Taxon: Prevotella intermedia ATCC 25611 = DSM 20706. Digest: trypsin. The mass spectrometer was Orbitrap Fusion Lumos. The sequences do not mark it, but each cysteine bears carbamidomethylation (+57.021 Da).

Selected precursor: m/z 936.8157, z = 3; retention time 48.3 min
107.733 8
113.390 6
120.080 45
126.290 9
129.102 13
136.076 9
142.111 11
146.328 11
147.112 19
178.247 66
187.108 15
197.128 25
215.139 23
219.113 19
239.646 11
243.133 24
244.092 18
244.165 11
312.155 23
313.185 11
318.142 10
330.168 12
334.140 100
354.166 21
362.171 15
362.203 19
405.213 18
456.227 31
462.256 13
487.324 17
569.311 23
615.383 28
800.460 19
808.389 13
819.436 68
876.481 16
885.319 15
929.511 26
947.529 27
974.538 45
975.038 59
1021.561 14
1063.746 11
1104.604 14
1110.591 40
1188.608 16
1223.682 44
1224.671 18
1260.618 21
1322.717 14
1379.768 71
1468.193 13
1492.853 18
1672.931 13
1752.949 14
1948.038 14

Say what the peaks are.
y1 +K (147.112), y4 +AGS (362.203), y8 (819.436), y9 +K (947.529), y10 +Y (1110.591), y11 +L (1223.682), y13 +GV (1379.768), y14 +I (1492.853), y16^2+ +MQ (876.481), y18^2+ +PV (974.538), b2 +FA (219.113), b3 +D (334.140), y1-H2O (129.102), y9-H2O (929.511), int. PV (197.128), int. NE (244.092), int. QPVM (456.227), int. PVMQI (569.311), imm F (120.080), imm Y (136.076), y18^2+ isotope (975.038)

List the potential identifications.
#1 FADVNEGQPVMQIGVLYKPNVFAGSK - 99%

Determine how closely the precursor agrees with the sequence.
From the calculated m/z, 936.8178, an error of -2.3 ppm follows.